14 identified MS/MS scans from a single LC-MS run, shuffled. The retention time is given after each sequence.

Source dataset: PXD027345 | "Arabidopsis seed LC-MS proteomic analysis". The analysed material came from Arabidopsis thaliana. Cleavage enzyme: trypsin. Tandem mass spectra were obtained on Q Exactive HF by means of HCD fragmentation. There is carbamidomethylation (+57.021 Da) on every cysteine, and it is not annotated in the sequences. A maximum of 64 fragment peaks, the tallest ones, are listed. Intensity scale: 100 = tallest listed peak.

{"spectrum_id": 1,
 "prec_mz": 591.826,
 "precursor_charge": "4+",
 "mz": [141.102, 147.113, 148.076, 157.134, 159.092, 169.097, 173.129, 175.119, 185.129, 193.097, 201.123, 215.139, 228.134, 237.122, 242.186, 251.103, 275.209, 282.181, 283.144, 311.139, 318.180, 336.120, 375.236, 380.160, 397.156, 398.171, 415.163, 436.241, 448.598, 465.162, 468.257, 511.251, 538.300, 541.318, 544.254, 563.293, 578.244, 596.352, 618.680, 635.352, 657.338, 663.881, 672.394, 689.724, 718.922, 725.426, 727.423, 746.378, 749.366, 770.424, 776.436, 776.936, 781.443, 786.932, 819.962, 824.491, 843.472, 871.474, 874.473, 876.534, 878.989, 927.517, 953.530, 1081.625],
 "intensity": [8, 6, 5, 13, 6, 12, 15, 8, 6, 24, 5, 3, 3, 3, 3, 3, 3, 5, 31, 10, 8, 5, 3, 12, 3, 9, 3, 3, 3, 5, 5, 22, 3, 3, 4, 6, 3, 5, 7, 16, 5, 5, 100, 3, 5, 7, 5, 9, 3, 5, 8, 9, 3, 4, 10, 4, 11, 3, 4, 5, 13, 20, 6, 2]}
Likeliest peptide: FYSLPALNDPRVDKLPYSIR
Chance of being right: 99%
Peaks accounted for:
ion	m/z
y11++	672.394
a2	283.144
b4	511.251
y16++	927.517
y5	635.352
int(SL-CO)	173.129
int(AL-CO)	157.134
y15++	878.989
int(PA)	169.097
b3-H2O	380.160
y14++	843.472
b2	311.139
b3	398.171
y5++	318.180
int(PA-CO)	141.102
y1	175.119
y16+++	618.680
int(AL)	185.129
y11-NH3++	663.881
int(SL)	201.123
y7	876.534
int(DPRV)	468.257
int(PRVDK)	596.352
int(LPA)	282.181
y13++	786.932
y4	538.300
y11+++	448.598
int(KL)	242.186
int(LN)	228.134
int(YS)	251.103
y3	375.236
RT (min): 44.3

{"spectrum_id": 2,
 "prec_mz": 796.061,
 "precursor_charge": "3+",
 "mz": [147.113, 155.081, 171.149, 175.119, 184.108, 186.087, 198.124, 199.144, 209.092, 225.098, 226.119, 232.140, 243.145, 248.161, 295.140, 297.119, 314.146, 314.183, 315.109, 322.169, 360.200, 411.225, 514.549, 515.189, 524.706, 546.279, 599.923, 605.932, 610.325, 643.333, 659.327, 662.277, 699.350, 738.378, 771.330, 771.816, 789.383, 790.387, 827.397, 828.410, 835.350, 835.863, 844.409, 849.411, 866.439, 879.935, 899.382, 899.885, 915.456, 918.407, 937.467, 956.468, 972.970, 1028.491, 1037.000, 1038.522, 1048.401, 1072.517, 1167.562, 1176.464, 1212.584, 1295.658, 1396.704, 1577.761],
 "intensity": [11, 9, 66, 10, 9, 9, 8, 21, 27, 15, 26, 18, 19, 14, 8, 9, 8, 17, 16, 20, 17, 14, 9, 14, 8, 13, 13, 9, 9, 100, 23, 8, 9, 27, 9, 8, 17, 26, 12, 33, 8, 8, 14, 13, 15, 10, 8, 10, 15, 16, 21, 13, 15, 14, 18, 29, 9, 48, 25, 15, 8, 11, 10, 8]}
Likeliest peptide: NKAQDAAQYTKETAQGAAQYTK
Chance of being right: 99%
Peaks accounted for:
ion	m/z
y20++	1072.517
y10	1038.522
y7	738.378
b2-NH3	226.119
prec-NH3+++	790.387
y11	1167.562
y9	937.467
b2	243.145
y19++	1037.000
b3	314.183
y18++	972.970
y8	866.439
y17++	915.456
y15++	844.409
y3	411.225
y19-NH3++	1028.491
y2	248.161
y8-NH3	849.411
b8	827.397
y1	147.113
y12	1295.658
y13	1396.704
y16++	879.935
y5	610.325
int(QG)	186.087
b7	699.350
RT (min): 20.3

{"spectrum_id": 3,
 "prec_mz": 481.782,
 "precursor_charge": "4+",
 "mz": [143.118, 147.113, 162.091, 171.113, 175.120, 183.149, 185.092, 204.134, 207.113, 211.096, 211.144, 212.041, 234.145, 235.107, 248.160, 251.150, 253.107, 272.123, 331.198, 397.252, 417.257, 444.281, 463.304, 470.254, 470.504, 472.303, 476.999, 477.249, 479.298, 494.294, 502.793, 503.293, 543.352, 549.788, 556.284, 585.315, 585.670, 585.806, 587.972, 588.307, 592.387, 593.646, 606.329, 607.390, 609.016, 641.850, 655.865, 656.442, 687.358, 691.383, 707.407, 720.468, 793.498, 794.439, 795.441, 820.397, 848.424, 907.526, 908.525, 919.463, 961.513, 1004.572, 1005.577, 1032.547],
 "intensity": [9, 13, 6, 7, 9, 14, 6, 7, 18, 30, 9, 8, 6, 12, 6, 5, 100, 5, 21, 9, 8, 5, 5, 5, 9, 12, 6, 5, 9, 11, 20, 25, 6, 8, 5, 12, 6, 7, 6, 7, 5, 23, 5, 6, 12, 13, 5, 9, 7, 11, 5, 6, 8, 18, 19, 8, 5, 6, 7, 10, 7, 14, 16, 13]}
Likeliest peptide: VALRNDSYVLHLVLPSK
Chance of being right: 99%
Peaks accounted for:
ion	m/z
y3	331.198
y1	147.113
y16+++	609.016
b12++	691.383
b8	919.463
a2	143.118
y7++	397.252
y7	793.498
b2	171.113
y2	234.145
y5	543.352
y4	444.281
Probably co-isolated: FSTTPLSDIFKGK, charge 3, m/z 480.93; its peaks: y2 204.134, b2 235.107, y4 479.298, y6 707.407, y7 794.439, y8 907.526, y9 1004.572
RT (min): 39.0

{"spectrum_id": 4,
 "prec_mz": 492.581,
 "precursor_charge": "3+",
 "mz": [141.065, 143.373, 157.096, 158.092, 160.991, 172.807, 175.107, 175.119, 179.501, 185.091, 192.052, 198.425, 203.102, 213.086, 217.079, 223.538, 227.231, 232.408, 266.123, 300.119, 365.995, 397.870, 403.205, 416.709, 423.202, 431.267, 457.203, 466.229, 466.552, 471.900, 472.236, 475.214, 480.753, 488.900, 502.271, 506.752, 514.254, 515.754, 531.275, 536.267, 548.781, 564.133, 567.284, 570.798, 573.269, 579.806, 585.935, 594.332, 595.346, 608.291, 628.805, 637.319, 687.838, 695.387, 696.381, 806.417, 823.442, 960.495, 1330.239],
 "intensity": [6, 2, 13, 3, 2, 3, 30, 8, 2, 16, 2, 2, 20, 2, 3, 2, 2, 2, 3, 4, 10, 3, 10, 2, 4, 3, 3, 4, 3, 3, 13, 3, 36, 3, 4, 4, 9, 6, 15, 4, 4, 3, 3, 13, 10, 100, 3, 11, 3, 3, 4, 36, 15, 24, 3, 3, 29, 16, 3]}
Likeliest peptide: TTDPTHQTYQRK
Chance of being right: 99%
Peaks accounted for:
ion	m/z
y9++	579.806
y7++	480.753
y10++	637.319
a2	175.107
y6	823.442
y5	695.387
b2	203.102
y7	960.495
b2-H2O	185.091
y8++	531.275
y11++	687.838
y9-H2O++	570.798
y7-NH3++	472.236
y4	594.332
b3-H2O	300.119
y10-NH3++	628.805
y6-NH3	806.417
int(HQ)	266.123
y3	431.267
int(TD)	217.079
int(DP)	213.086
RT (min): 12.6

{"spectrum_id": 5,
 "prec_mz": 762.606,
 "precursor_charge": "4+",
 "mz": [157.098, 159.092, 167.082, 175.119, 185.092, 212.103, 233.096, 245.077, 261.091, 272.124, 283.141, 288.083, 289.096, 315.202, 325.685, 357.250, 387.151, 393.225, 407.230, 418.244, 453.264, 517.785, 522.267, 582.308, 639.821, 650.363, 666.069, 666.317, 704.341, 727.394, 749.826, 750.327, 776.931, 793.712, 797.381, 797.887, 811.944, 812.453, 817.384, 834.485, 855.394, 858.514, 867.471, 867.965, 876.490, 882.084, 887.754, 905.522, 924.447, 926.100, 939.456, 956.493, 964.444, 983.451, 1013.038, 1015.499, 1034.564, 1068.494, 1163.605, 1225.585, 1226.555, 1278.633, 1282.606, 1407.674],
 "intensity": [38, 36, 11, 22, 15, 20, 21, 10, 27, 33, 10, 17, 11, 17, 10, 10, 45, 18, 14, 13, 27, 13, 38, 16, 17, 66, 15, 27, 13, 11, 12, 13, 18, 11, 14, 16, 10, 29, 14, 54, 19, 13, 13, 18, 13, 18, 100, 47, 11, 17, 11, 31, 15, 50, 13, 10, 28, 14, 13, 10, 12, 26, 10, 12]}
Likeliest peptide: VGDDPNAEERLEEWEDEEAAIKEFAR
Chance of being right: 99%
Peaks accounted for:
ion	m/z
y22+++	887.754
y5	650.363
y7	834.485
y25+++	983.451
y8	905.522
b4	387.151
b2	157.098
y4	522.267
immonium W	159.092
b3	272.124
y9	1034.564
y8++	453.264
y11	1278.633
y1	175.119
int(PN)	212.103
y21+++	855.394
y3	393.225
y11++	639.821
y23+++	926.100
int(GDD)	288.083
y10++	582.308
y13++ isotope	797.887
y24+++	964.444
y20+++	817.384
y13++	797.381
y10	1163.605
y12++	704.341
y9++	517.785
y12	1407.674
y19+++	793.712
int(ED)	245.077
y5++	325.685
int(PNA)	283.141
y20++	1225.585
y21++	1282.606
RT (min): 44.1

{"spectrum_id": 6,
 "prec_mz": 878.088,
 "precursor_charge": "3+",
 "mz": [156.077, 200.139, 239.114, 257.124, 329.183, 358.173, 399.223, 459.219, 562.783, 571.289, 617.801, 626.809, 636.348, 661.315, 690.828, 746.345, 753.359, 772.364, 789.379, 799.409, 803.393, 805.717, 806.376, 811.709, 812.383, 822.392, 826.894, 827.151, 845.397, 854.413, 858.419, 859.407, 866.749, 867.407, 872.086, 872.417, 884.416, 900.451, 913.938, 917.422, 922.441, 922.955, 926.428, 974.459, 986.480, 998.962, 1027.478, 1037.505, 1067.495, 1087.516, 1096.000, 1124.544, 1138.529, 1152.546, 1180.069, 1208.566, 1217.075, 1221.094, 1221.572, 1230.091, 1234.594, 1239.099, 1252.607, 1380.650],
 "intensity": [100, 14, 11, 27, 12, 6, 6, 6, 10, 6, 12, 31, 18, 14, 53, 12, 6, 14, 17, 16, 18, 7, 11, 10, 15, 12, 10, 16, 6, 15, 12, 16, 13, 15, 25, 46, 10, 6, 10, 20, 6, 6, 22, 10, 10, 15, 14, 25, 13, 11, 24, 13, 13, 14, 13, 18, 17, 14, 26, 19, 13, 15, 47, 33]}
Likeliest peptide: AKELGHYTHSQPQQTHQTTTTTH
Chance of being right: 99%
Peaks accounted for:
ion	m/z
y1	156.077
y12++	690.828
b11	1252.607
prec-NH3+++	872.417
y12	1380.650
b11++	626.809
y2	257.124
prec-H2O+++	872.086
b9	1037.505
y19++	1096.000
y8	926.428
y16++	917.422
b22-H2O++	1230.091
y21-NH3++	1208.566
b6	636.348
b14++	803.393
y21++	1217.075
y7	789.379
b7	799.409
y17++	998.962
y22+++	854.413
b22++	1239.099
y20++	1152.546
y9	1027.478
b2	200.139
y6	661.315
b11-H2O	1234.594
y10-NH3	1138.529
y18++	1067.495
b21-NH3++	1180.069
b10	1124.544
b11-H2O++	617.801
b3	329.183
y13-NH3++	746.345
y2-H2O	239.114
b19++	1087.516
y21+++	811.709
b17++	986.480
b10++	562.783
b16-NH3++	913.938
b15-NH3++	845.397
b8	900.451
y3	358.173
b16++	922.441
y4	459.219
RT (min): 13.2

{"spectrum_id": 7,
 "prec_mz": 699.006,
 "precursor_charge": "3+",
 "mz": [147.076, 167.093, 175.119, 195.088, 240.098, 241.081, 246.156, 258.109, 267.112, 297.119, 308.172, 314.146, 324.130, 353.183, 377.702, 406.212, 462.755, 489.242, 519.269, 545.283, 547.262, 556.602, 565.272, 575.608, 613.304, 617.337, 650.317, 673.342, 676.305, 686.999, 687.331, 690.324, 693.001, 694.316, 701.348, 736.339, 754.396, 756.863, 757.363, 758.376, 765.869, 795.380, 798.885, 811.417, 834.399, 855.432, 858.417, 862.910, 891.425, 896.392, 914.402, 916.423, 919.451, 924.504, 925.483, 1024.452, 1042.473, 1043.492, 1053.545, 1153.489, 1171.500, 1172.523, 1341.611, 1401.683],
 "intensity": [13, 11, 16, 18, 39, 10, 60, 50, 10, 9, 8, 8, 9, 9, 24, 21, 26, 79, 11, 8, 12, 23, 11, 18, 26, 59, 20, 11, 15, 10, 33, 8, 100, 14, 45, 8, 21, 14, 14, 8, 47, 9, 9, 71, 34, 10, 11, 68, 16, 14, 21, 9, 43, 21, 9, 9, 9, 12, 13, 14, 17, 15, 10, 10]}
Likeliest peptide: EQLGHEGYQEIGHKGGEAR
Chance of being right: 99%
Peaks accounted for:
ion	m/z
prec-H2O+++	693.001
y5	489.242
y8	811.417
y16++	862.910
y2	246.156
y6	617.337
b2	258.109
y14++	765.869
y13++	701.348
y17++	919.451
b2-H2O	240.098
y15++	834.399
y9++	462.755
y17+++	613.304
y7++	377.702
y9	924.504
b8	914.402
y7	754.396
y8++	406.212
y16+++	575.608
int(GH)	195.088
b10	1171.500
y1	175.119
b6-H2O	676.305
y14-NH3++	757.363
b8-H2O	896.392
y14-H2O++	756.863
b6	694.316
b10-H2O	1153.489
y10	1053.545
b5-H2O	547.262
b5	565.272
int(GH-CO)	167.093
y13	1401.683
b2-NH3	241.081
b12	1341.611
int(GHE)	324.130
b3-H2O	353.183
b9-H2O	1024.452
b17-H2O++	916.423
int(LGH)	308.172
RT (min): 14.2

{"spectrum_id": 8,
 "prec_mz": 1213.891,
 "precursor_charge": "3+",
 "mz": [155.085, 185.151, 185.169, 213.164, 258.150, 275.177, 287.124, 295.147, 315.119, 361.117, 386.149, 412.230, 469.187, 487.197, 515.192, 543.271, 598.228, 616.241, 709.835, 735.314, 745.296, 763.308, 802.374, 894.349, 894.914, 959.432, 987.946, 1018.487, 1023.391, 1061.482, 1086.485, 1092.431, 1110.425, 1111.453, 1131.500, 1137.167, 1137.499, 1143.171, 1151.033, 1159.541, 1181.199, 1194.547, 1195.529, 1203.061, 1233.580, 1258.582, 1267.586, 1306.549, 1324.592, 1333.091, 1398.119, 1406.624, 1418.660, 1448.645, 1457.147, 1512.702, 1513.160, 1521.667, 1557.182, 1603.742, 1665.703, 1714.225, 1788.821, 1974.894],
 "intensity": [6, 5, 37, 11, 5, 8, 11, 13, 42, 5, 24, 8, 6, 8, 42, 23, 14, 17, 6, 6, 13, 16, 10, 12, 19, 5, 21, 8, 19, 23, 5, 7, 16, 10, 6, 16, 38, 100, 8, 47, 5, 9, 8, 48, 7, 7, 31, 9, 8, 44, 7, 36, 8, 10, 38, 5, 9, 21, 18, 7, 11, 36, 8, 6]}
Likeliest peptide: VIPGCAETFMESPVFGEGQGQGQSQGFRDMHQK
Chance of being right: 99%
Peaks accounted for:
ion	m/z
y31+++	1143.171
y22++	1203.061
y21++	1159.541
y24++	1333.091
int(PGCAE)	515.192
y26++	1457.147
y25++	1406.624
y31++	1714.225
y23++	1267.586
int(PGCA)	386.149
y4	543.271
y19++	1061.482
y18++	987.946
y27++	1521.667
y16++	894.914
y28++	1557.182
int(PGCAET)	616.241
y30++	1665.703
y14++	802.374
y26-NH3++	1448.645
y22-NH3++	1194.547
y27-NH3++	1513.160
y3	412.230
y8	1018.487
y24-NH3++	1324.592
y12	1418.660
y16	1788.821
y21-NH3++	1151.033
y10	1233.580
y14	1603.742
y23-H2O++	1258.582
y25-NH3++	1398.119
y18	1974.894
y12++	709.835
int(CAE)	361.117
y17++	959.432
RT (min): 39.2

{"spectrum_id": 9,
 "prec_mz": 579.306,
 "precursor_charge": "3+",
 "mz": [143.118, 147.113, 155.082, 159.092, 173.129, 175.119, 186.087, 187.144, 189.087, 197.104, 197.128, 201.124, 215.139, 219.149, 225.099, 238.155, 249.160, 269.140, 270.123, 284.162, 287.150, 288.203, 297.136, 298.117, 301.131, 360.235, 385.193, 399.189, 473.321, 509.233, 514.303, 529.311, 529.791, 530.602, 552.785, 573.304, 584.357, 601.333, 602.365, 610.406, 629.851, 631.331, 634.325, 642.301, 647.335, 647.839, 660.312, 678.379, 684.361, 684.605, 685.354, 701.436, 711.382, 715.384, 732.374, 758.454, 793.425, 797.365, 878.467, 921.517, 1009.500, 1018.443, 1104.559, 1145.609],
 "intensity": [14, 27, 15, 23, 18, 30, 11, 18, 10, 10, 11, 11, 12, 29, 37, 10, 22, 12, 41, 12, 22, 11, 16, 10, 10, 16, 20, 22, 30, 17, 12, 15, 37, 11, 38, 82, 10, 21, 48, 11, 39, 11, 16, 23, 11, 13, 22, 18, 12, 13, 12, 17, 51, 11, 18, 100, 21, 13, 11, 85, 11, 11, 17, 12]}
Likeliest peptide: QWYLSHYGVELGRK
Chance of being right: 99%
Peaks accounted for:
ion	m/z
y7	758.454
y8	921.517
y10++	573.304
y12++	711.382
y5	602.365
y11++	629.851
int(SH)	225.099
y9++	529.791
y4	473.321
y1	147.113
immonium W	159.092
b5-H2O	660.312
a2	287.150
b6-H2O++	399.189
int(LS-CO)	173.129
b8-H2O++	509.233
y6	701.436
b2-H2O	297.136
y3	360.235
y10	1145.609
b8-NH3	1018.443
int(LS)	201.124
int(HY)	301.131
b2-NH3	298.117
y5-H2O	584.357
int(SH-CO)	197.104
RT (min): 28.7

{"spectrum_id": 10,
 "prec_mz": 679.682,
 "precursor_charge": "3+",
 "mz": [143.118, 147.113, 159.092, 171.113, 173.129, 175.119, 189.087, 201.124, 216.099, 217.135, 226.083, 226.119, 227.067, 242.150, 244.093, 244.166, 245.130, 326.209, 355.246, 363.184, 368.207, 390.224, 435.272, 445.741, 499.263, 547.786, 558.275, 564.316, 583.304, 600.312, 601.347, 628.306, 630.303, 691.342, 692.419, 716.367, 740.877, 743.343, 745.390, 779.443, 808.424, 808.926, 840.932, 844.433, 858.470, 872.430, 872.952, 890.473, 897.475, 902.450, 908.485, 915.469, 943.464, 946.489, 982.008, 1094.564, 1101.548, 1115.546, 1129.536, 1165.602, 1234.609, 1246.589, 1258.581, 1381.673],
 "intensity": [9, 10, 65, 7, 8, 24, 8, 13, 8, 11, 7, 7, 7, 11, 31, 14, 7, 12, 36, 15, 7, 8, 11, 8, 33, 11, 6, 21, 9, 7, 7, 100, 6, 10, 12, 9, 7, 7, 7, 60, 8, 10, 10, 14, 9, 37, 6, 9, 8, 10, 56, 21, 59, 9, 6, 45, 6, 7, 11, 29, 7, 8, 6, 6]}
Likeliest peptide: RGGIDEPFAWESKEFLR
Chance of being right: 99%
Peaks accounted for:
ion	m/z
b6	628.306
immonium W	159.092
y6	779.443
b9	943.464
y7	908.485
y8	1094.564
b8	872.430
b5	499.263
y9	1165.602
y1	175.119
a9	915.469
y4	564.316
b7++	363.184
a8	844.433
y3	435.272
y8++	547.786
b10	1129.536
int(PF-CO)	217.135
int(GI-CO)	143.118
y9++	583.304
y7-H2O	890.473
y7-H2O++	445.741
y6++	390.224
int(GI)	171.113
int(PF)	245.130
a6	600.312
a10	1101.548
b11	1258.581
RT (min): 38.1

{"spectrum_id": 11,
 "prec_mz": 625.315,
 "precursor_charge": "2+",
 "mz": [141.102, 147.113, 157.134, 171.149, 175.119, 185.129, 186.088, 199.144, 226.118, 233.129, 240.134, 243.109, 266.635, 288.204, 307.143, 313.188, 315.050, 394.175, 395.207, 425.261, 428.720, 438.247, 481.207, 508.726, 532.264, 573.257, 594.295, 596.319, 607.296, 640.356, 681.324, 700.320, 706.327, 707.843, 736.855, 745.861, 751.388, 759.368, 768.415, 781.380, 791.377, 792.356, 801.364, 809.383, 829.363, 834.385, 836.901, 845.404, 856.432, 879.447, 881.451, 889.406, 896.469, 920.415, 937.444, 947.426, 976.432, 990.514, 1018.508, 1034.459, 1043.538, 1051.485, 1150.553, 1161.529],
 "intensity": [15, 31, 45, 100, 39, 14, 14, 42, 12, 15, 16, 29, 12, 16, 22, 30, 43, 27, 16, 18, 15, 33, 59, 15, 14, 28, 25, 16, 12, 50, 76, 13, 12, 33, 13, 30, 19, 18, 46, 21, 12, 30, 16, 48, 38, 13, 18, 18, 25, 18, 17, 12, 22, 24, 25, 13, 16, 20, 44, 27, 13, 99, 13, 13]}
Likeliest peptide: VVNQQSLSSCK
Chance of being right: 99%
Peaks accounted for:
ion	m/z
a2	171.149
y9	1051.485
y6	681.324
y4	481.207
y7	809.383
b2	199.144
y1	147.113
y7-NH3	792.356
b3	313.188
int(NQ)	243.109
y9-NH3	1034.459
y3	394.175
y5	594.295
y8	937.444
y8-NH3	920.415
y2	307.143
y10	1150.553
y7-H2O	791.377
Probably co-isolated: ALQAPDREHPYGTPGHK, charge 3, m/z 625.32; its peaks: b2 185.129, y4 438.247, y6 596.319, y8 856.432, b8 881.451, b9 1018.508
RT (min): 14.1

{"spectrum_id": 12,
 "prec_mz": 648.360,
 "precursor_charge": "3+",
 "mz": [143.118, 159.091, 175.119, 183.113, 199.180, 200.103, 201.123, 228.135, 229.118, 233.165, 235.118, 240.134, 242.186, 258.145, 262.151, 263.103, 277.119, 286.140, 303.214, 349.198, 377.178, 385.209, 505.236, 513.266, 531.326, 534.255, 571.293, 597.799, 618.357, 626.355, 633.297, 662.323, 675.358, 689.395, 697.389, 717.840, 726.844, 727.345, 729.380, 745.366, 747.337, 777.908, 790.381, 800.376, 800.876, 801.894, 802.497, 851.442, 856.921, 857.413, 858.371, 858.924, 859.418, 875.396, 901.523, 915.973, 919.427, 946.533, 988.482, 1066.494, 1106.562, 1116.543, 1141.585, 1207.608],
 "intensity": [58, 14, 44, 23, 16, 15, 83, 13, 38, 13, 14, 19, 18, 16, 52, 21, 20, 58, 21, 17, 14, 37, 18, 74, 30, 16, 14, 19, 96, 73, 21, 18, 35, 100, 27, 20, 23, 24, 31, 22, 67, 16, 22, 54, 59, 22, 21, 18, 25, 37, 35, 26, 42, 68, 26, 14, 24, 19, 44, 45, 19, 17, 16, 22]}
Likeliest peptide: LKFPHLTCGSLASSAVVR
Chance of being right: 99%
Peaks accounted for:
ion	m/z
y7	689.395
y6	618.357
y1	175.119
y14++	729.380
y5	531.326
y12	1207.608
int(GSL-H2O)	240.134
y10	946.533
y11	1106.562
y16++	851.442
b2	242.186
b10	1141.585
int(GSL)	258.145
y15++	777.908
b10++	571.293
RT (min): 32.3

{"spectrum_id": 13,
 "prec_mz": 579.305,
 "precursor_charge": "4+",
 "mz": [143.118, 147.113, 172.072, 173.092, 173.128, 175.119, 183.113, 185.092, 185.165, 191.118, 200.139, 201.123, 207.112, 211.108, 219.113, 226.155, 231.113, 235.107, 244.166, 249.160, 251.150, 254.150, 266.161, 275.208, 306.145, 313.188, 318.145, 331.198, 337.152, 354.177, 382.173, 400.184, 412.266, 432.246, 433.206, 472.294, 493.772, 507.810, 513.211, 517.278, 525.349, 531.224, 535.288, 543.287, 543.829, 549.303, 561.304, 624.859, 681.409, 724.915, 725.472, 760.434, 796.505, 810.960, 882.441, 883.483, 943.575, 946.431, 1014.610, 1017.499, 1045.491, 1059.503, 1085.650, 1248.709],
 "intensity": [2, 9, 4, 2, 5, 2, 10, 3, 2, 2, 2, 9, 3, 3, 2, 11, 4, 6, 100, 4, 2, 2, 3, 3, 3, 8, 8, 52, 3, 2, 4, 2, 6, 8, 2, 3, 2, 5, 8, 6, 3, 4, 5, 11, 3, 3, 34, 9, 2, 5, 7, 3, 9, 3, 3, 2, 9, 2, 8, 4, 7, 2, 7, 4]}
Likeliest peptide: EVGNMYTASLYAAFASLIHKK
Chance of being right: 99%
Peaks accounted for:
ion	m/z
y1	147.113
y11++	624.859
y7	796.505
y8	943.575
a2	201.123
y9	1014.610
b5-H2O	513.211
y10	1085.650
y6	725.472
y3	412.266
y13++	724.915
y9++	507.810
b5	531.224
b4-H2O	382.173
y11	1248.709
y15++	810.960
b2-H2O	211.108
y4	525.349
y8++	472.294
y14++	760.434
y2	275.208
int(YAA)	306.145
b4	400.184
y12++	681.409
y16-H2O++	883.483
RT (min): 54.9

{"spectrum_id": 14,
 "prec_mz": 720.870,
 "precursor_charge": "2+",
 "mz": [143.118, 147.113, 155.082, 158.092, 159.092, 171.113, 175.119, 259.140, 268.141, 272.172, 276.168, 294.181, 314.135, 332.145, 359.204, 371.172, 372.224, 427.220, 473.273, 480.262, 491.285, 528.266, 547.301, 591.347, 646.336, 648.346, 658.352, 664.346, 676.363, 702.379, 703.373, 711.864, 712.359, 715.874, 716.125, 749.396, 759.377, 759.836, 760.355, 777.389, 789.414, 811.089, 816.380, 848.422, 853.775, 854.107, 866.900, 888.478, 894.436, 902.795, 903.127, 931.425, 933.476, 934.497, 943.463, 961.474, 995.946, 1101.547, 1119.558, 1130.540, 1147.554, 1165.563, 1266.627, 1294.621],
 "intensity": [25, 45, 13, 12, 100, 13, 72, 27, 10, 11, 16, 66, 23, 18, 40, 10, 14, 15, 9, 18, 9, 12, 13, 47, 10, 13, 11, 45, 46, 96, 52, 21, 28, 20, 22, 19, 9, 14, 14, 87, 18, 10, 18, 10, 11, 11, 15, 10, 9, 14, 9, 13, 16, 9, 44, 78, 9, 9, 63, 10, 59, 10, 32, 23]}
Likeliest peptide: QRYVTEPSWFK
Chance of being right: 99%
Peaks accounted for:
ion	m/z
immonium W	159.092
b6	777.389
b8	961.474
y2	294.181
a9	1119.558
b9	1147.554
y5	664.346
y1	147.113
b8-H2O	943.463
a10	1266.627
prec-NH3++	712.359
int(EPS)	314.135
b10	1294.621
prec-H2O++	711.864
a6	749.396
y3	480.262
y2-H2O	276.168
a8	933.476
int(VTEP)	427.220
b4	547.301
b5	648.346
int(PSW)	371.172
b2-NH3	268.141
y5-H2O	646.336
b6-H2O	759.377
y7	894.436
RT (min): 26.0